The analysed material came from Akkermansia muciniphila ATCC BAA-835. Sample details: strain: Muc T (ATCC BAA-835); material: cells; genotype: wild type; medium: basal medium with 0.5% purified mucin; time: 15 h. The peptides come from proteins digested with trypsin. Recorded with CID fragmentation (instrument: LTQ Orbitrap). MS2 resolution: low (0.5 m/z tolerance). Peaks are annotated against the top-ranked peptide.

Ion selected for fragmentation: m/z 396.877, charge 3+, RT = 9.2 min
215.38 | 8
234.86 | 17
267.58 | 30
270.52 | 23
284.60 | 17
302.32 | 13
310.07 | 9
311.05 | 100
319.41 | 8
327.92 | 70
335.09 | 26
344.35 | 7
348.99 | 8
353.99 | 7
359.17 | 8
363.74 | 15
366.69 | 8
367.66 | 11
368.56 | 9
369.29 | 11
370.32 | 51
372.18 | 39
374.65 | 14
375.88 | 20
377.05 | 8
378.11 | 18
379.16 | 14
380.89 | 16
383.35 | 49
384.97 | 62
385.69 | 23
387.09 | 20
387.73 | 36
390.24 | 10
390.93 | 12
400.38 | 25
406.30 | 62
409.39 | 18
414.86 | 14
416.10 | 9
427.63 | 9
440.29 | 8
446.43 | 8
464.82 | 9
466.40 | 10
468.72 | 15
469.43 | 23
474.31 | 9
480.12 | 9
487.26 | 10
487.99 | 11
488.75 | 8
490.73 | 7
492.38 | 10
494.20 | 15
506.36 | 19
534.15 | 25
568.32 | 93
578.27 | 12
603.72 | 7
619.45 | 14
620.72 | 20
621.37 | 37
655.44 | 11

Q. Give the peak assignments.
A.
y2 +C[Carbamidomethyl]R 335.09
y3 +A 406.30
y4 +Q 534.15
y4^2 267.58
y5 +S 621.37
y5^2 311.05
y7^2 +PV 409.39
y9^2 +GV 487.26
b4 372.18
b6 +PV 568.32
b6^2 284.60
b7 +S 655.44
b7^2 327.92
b8-H2O^2 383.35

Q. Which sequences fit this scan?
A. KSGVPVSQAC[Carbamidomethyl]R, confident

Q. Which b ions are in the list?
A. b4, b6 and b7.

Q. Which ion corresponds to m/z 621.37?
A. It is y5 at m/z 621.37: the last 5 residues (SQACR), charge 1+.

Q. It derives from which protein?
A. Type I restriction enzyme endonuclease subunit (Amuc_1913, B2UNL0), residues 160 to 170.